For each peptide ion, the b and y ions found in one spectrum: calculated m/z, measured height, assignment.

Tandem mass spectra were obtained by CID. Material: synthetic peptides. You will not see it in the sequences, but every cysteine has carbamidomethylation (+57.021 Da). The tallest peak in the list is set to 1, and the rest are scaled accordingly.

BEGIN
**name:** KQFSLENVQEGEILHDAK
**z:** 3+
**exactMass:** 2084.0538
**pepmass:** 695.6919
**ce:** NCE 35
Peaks
218.15:0.170 (y2)
257.16:0.040 (b2)
333.18:0.120 (y3)
348.71:0.050 (y6^2)
404.23:0.050 (b3)
413.23:0.040 (y7^2)
424.22:0.050 (b7^2)
441.74:0.120 (y8^2)
470.24:0.330 (y4)
473.75:0.380 (b8^2)
491.26:0.440 (b4)
506.26:0.120 (y9^2)
537.78:0.050 (b9^2)
570.29:0.130 (y10^2)
583.32:0.390 (y5)
602.30:0.590 (b10^2)
604.35:0.150 (b5)
619.82:0.760 (y11^2)
630.81:0.090 (b11^2)
676.84:0.400 (y12^2)
733.39:0.160 (b6)
741.37:0.100 (y13^2)
751.88:0.180 (b13^2)
797.91:0.100 (y14^2)
808.42:0.100 (b14^2)
825.45:0.120 (y7)
841.42:0.260 (y15^2)
847.43:0.320 (b7)
876.95:0.250 (b15^2)
882.47:0.600 (y8)
914.96:0.890 (y16^2)
934.46:1.000 (b16^2)
946.50:0.290 (b8)
969.98:0.710 (b17^2)
978.99:0.880 (y17^2)
1011.51:0.570 (y9)
1074.56:0.120 (b9)
1139.57:0.160 (y10)
1203.60:0.040 (b10)
1238.64:0.020 (y11)
1260.62:0.020 (b11)
1352.68:0.030 (y12)
1389.66:0.030 (b12)
1502.75:0.020 (b13)
1615.83:0.020 (b14)
END

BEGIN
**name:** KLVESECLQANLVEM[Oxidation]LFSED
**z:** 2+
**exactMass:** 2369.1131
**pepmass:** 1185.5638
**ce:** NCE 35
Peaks
341.25:0.020 (b3)
470.30:0.070 (b4)
497.19:0.130 (y4)
557.33:0.050 (b5)
610.27:0.110 (y5)
636.82:0.040 (b11^2)
686.37:0.140 (b6)
693.36:0.030 (b12^2)
742.89:0.040 (b13^2)
757.31:0.180 (y6)
807.41:0.070 (b14^2)
846.40:0.200 (b7)
880.93:0.100 (b15^2)
886.35:0.390 (y7)
937.47:0.280 (b16^2)
959.49:0.550 (b8)
985.42:0.210 (y8)
1011.01:0.460 (b17^2)
1054.52:0.230 (b18^2)
1087.55:0.650 (b9)
1098.50:0.200 (y9)
1119.05:0.410 (b19^2)
1158.58:0.630 (b10)
1212.55:0.130 (y10)
1272.63:0.260 (b11)
1283.58:0.200 (y11)
1385.71:0.480 (b12)
1411.64:0.250 (y12)
1484.78:1.000 (b13)
1524.73:0.070 (y13)
1613.82:0.240 (b14)
1684.76:0.060 (y14)
1760.86:0.140 (b15)
1813.80:0.010 (y15)
1873.94:0.140 (b16)
1900.83:0.040 (y16)
END

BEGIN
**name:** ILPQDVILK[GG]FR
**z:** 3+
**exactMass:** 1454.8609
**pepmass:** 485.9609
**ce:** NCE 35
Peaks
227.18:0.260 (b2)
322.19:0.030 (y2)
339.21:0.040 (y4^2)
395.75:0.030 (y5^2)
445.28:0.020 (y6^2)
564.33:0.040 (y3)
567.31:0.020 (b5)
615.35:1.000 (y9^2)
666.38:0.050 (b6)
671.90:0.040 (y10^2)
677.41:0.040 (y4)
779.47:0.030 (b7)
790.49:0.010 (y5)
END

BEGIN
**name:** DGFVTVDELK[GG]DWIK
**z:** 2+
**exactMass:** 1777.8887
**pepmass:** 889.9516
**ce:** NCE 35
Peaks
260.20:0.030 (y2)
320.12:0.260 (b3)
419.19:0.120 (b4)
446.28:0.190 (y3)
520.24:0.090 (b5)
523.29:0.010 (y7^2)
561.30:0.510 (y4)
580.80:0.020 (y8^2)
619.31:0.070 (b6)
630.34:0.070 (y9^2)
667.32:0.010 (b11^2)
680.86:0.180 (y10^2)
730.39:0.370 (y11^2)
734.34:0.100 (b7)
760.36:0.050 (b12^2)
803.44:0.590 (y5)
816.90:0.050 (b13^2)
832.44:0.440 (y13^2)
863.38:0.170 (b8)
916.53:0.280 (y6)
976.46:0.160 (b9)
1045.57:0.310 (y7)
1160.59:1.000 (y8)
1218.60:0.230 (b10)
1259.66:0.460 (y9)
1333.63:0.140 (b11)
1360.71:0.690 (y10)
1459.78:0.070 (y11)
1519.71:0.080 (b12)
1632.79:0.150 (b13)
END